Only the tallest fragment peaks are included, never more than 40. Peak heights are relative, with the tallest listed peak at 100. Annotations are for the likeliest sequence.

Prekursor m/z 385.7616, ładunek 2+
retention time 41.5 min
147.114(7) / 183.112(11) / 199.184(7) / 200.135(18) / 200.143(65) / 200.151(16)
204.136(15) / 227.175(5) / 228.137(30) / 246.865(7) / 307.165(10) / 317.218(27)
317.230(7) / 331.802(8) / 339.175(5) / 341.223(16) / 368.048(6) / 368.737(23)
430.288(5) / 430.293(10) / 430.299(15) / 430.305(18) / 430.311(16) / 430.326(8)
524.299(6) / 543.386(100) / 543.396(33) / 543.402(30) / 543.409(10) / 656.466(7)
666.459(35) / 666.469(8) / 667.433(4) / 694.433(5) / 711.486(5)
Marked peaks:
* 147.114 = y1
* 204.136 = y2
* 317.218 = y3
* 430.305 = y4
* 543.386 = y5
* 228.137 = b2
* 341.223 = b3
* 200.143 = a2
* 199.184 = LL-CO internal
* 227.175 = LL internal
Best hit: VQLLLGK
Probability correct: 30%
Alternative assignments: NLLILGK (prob. 20%); NLLLLGK (prob. 20%); none of these (prob. 30%)

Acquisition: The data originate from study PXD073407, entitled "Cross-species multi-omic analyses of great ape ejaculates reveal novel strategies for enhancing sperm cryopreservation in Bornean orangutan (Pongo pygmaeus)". The study covers Pan troglodytes and Pongo pygmaeus. Sample details: material: sperm cells. The enzyme used for digestion was trypsin. Which instrument? Orbitrap Fusion.